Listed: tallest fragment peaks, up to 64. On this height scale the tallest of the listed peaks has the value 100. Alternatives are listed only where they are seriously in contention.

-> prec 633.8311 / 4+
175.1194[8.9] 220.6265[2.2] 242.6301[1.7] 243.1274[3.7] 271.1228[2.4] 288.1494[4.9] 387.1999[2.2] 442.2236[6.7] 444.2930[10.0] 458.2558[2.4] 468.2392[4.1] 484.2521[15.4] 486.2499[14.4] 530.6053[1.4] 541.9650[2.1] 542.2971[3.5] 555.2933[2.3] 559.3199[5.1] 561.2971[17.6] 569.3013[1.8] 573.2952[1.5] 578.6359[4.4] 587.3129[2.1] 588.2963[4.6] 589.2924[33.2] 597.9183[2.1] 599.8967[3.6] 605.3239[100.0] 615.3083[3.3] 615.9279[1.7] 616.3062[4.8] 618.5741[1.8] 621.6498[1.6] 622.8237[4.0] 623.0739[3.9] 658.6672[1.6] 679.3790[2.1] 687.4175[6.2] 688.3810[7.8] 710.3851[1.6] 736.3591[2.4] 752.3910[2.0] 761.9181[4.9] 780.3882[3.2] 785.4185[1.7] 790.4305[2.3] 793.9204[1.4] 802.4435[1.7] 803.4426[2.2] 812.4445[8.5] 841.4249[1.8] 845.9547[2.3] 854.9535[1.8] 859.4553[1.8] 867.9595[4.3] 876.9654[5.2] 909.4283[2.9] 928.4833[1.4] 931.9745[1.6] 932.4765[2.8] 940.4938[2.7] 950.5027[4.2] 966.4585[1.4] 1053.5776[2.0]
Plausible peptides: {"RMPTFFETFPVLLLDKDGIVR with a calcium ion in place of two protons (+37.947 Da); the site is not settled": "90%"}
Marked peaks: b4 at 486.2499; y4 at 444.2930; y1 at 175.1194; y14²⁺ at 812.4445; y12²⁺ at 688.3810; y6 at 687.4175; y15²⁺ at 876.9654; y5 at 559.3199; b2 at 288.1494; y13²⁺ at 761.9181; y15-H2O²⁺ at 867.9595; y16²⁺ at 950.5027; b4-H2O at 468.2392; y5-NH3 at 542.2971; b5-H2O at 615.3083; b6 at 780.3882; b7 at 909.4283; a4 at 458.2558; b2-NH3 at 271.1228; y14-H2O²⁺ at 803.4426; y12-H2O²⁺ at 679.3790; y14³⁺ at 541.9650; a6 at 752.3910; b16³⁺ at 658.6672

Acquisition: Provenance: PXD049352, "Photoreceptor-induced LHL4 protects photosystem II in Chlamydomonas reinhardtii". Sample source (organism): Chlamydomonas reinhardtii. The study examines how the LHC-like protein LHL4, induced by UV-B and blue light photoreceptor signalling in Chlamydomonas reinhardtii, protects photosystem II under light stress. Crosslinking mass spectrometry was applied to LHL4-containing blue native gel bands from thylakoids to map its interaction with monomeric photosystem II core complexes. Mildly lysed cells crosslinked with DMTMM, thylakoids purified and separated by BN-PAGE; LHL4 bands excised, re-crosslinked, in-gel digested; 180 min LC gradient, Orbitrap Exploris 480, stepped HCD, charge 3-8. The digestion used trypsin. Instrument: Orbitrap Exploris 480.